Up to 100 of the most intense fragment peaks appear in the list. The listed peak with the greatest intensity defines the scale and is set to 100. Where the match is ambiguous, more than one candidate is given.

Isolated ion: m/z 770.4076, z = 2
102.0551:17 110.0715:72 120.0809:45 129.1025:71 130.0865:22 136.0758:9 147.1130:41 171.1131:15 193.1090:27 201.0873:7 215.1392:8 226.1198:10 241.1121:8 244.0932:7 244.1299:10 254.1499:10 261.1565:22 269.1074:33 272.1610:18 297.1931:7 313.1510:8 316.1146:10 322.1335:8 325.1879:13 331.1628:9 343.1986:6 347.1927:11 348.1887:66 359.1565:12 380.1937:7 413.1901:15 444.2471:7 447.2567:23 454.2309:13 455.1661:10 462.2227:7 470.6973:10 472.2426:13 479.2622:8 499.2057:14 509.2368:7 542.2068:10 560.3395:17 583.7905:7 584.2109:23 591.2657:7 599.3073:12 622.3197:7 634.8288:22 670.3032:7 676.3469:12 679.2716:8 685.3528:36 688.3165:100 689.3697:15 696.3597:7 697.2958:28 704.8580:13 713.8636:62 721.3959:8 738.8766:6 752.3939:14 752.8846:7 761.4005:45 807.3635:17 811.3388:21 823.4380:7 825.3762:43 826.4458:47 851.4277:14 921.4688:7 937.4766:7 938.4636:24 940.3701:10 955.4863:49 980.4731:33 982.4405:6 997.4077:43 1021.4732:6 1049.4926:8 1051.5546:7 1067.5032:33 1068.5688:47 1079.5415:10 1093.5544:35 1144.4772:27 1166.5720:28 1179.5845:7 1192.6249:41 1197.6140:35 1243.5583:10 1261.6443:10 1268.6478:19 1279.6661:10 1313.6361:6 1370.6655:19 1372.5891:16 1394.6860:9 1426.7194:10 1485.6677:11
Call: IGTAELEHELVSNK
Chance of being right: 0.99
Modified residues: none | Mass error: +4.3 ppm | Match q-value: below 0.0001 | Source protein: Acetate--CoA ligase (acsA, Q6M0X0) | Location: 512-525 | Residues whose order the peaks leave open: none
Marked peaks: y1 +K at 147.11, y2 +N at 261.16, y3 +S at 348.19, y4 +V at 447.26, y5 +L at 560.34, y7 +HE at 826.45, y8 +E at 955.49, y9 +L at 1068.57, y10 +E at 1197.61, y10(2+) at 599.31, y11 +A at 1268.65, y11(2+) at 634.83, y12(2+) +T at 685.35, y13 +G at 1426.72, y13(2+) at 713.86, b2 +IG at 171.11, b3 +T at 272.16, b4 +A at 343.20, b5 +E at 472.24, b8 +LEH at 851.43, b9 +E at 980.47, b10 +L at 1093.55, b11 +V at 1192.62, b12 +S at 1279.67, y1-18 at 129.10, y1-17 at 130.09, y2-17 at 244.13, y3-17 at 331.16, y8-18 at 937.48, y8-17 at 938.46, y12-18(2+) at 676.35, y13-18(2+) at 704.86, b3-18 at 254.15, b4-18 at 325.19, b5-18 at 454.23, b7-18 at 696.36, b12-18 at 1261.64, a5 at 444.25, a8 at 823.44, precursor-18(2+) at 761.40, internal AE at 201.09, internal GTAE at 359.16, internal LEH at 380.19, internal HELV at 479.26, internal ELEH at 509.24, imm. E at 102.06, imm. H at 110.07
Likely also present: HMADEINEGFVEIHPEDAEK (3+), giving b2 at 269.11, y3 at 347.19, y4 at 462.22, b5 at 584.21, y5 at 591.27, y6 at 688.32, b6 at 697.30, b7 at 811.34, y7 at 825.38, b9 at 997.41, y9 at 1067.50, b10 at 1144.48, y10 at 1166.57, y11 at 1313.64, y12 at 1370.67, b12 at 1372.59, b13 at 1485.67

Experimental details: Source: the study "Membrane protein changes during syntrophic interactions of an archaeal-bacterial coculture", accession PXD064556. Species in the dataset: Nitratidesulfovibrio vulgaris str. Hildenborough and Methanococcus maripaludis S2. The sample: treatment: monoculture; material: whole cells; medium: CCMA medium, anaerobic, 37 °C; time: stationary phase. The protease here was trypsin. Instrument: Orbitrap Exploris 480 (fragmentation by HCD).